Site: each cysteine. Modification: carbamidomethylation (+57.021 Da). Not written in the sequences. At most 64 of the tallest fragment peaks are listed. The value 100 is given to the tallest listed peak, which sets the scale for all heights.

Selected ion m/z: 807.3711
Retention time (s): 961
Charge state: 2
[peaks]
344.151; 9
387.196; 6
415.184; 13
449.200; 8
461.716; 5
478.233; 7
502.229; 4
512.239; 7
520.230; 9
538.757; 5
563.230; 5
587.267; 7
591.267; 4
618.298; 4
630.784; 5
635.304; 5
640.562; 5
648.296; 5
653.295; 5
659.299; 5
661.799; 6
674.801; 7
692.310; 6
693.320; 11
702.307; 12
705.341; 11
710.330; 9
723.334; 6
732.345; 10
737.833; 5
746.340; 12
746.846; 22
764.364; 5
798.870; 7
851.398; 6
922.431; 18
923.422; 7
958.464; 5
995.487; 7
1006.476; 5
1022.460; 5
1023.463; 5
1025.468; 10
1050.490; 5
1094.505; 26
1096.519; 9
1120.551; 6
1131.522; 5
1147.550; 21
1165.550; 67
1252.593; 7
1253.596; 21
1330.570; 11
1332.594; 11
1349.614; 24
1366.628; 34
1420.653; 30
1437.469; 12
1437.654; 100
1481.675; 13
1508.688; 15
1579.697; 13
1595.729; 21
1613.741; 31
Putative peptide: SRAYSASQATAASNAAS
Posterior probability: 99%
Next best: nothing close
Molecular formula: C64H104N22O27
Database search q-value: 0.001
From protein: Fibroin 2A (A0A8K1SRZ6)
Neutral mass: 1612.728 Da
Cleavage: one end was not made by the enzyme
Order taken from the database: S1-Y4, S5-S7
Peak labels:
y5: 449.200
y6: 520.230
y7: 591.267
y8: 692.310
b4: 478.233
b7: 723.334
b8: 851.398
b9: 922.431
b9(2+): 461.716
b10: 1023.463
b10(2+): 512.239
b11: 1094.505
b12: 1165.550
b13: 1252.593
b14: 1366.628
b15: 1437.654
b16: 1508.688
y4-H2O: 344.151
y6-H2O: 502.229
y9-NH3: 746.340
b6-H2O: 618.298
b11-H2O(2+): 538.757
b12-H2O: 1147.550
b14-NH3: 1349.614
b14-H2O(2+): 674.801
b15-NH3: 1420.653
b15-H2O(2+): 710.330
parent-NH3(2+): 798.870
parent: 1613.741

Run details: The digesting enzyme was trypsin. Acquired on timsTOF Pro.